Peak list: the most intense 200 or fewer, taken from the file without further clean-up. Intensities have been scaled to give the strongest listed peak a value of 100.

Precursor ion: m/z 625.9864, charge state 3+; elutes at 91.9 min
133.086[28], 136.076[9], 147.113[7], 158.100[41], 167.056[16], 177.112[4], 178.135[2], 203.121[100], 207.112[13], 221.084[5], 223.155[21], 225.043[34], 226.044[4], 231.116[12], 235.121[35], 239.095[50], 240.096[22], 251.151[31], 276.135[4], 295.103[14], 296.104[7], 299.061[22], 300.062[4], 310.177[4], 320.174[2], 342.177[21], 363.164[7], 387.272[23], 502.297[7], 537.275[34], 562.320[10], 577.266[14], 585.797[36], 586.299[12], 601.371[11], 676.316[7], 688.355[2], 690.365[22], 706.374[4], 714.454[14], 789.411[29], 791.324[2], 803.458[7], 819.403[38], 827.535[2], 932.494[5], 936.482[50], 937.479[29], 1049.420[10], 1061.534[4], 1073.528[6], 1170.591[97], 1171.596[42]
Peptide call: MVSFAGLPHFTADDVLR
Certainty: high, 99%
Mods: none
Formula: C85H130N22O24S
Theoretical neutral mass: 1874.9349 Da
Cleavages seen: 9 of 16
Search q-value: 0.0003
Peaks accounted for: 203.12 -> a2; 231.12 -> b2; 235.12 -> internal PH; 276.14 -> internal FAG; 363.16 -> internal SFAG; 387.27 -> y3; 502.30 -> y4; 537.28 -> y9++; 585.80 -> y10++; 586.30 -> y10++ iso1; 688.36 -> y6; 706.37 -> y13++; 789.41 -> y7; 936.48 -> y8; 937.48 -> y8 iso1; 1073.53 -> y9; 1170.59 -> y10; 1171.60 -> y10 iso1

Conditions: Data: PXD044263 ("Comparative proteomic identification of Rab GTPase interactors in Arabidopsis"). In terms of species, the sample is from Arabidopsis thaliana. Sample conditions: strain: Col-0; material: roots; treatment: naphthyl acetic acid; dose: 5 µM; time: 3 days after treatment (17 days growth); medium: 0.3x Murashige and Skoog, 1% sucrose, liquid; extract: anti-GFP co-immunoprecipitation of crosslinked microsomes. Proteolysis: trypsin. Data were collected on Q Exactive.